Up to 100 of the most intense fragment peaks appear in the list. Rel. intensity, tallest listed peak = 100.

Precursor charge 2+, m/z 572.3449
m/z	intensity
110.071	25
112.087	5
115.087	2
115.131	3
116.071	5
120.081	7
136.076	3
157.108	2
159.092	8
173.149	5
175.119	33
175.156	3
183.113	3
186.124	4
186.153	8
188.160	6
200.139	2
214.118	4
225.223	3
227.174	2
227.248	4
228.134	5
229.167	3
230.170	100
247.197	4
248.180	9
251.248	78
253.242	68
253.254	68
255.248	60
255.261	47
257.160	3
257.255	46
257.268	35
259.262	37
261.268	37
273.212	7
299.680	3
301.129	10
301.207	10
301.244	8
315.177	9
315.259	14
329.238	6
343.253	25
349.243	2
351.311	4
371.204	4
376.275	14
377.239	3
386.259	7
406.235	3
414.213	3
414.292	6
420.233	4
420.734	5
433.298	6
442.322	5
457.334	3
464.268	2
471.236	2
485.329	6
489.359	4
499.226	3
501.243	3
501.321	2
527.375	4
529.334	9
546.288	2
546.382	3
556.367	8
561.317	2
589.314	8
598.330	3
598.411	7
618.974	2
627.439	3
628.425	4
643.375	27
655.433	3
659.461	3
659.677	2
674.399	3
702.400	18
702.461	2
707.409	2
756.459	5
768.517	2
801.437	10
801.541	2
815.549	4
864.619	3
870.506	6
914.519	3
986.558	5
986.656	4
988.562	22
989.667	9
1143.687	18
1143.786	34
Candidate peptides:
#1 (+229.16)-IWNINVR | 90%
Monoisotopic mass: 1142.6763 Da
Explained intensity: 24%
Source protein: Transducin beta-like protein 2 (KIW84_033831, A0A9D4XWY0)
Taxon: Pisum sativum
Peak identities:
* 112.087 = R-NH3 immonium
* 157.108 = y1-H2O
* 159.092 = W immonium
* 175.119 = y1
* 230.170 = intact tag
* 257.160 = y2-NH3
* 315.259 = a1
* 343.253 = b1
* 371.204 = y3-NH3
* 501.321 = y4
* 529.334 = b2
* 598.330 = y5-NH3
* 643.375 = b3
* 756.459 = b4
* 801.437 = y6
* 870.506 = b5
* 1143.687 = p

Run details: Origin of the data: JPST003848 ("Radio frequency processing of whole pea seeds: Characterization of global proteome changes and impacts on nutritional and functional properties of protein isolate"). The sample derives from Lathyrus oleraceus subsp. oleraceus. Conditions of this sample: material: seed protein isolate. Digestion was done with trypsin. Mass spectrometer used: Q Exactive.